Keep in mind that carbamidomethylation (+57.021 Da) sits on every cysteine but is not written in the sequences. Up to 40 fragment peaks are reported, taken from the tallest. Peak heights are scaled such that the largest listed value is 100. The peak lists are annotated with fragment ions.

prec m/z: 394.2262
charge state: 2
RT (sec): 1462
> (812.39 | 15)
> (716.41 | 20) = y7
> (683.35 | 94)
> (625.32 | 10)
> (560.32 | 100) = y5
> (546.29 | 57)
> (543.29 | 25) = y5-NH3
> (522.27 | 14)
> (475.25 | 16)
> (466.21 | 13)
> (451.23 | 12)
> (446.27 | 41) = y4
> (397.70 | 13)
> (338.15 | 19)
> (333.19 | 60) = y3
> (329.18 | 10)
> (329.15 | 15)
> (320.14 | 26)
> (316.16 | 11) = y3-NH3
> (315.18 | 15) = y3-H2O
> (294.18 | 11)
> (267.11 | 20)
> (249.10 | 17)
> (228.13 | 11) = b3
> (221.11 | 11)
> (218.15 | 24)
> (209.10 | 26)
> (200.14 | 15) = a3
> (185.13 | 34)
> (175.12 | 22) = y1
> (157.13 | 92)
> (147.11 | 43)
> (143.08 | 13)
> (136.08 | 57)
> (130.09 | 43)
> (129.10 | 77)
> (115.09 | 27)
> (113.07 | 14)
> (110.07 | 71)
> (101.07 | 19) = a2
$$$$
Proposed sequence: AGVNLGTR (prob. 99%)
Modified residues: none
Molecular formula: C32H58N12O11
Precursor error: +3.9 ppm
Bond coverage: 5 of 7

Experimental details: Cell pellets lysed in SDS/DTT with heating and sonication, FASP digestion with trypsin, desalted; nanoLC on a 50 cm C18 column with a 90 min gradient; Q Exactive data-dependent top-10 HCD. Sample details: material: cell pellet. The proteins were cleaved with trypsin. Mass spectrometer used: Q Exactive.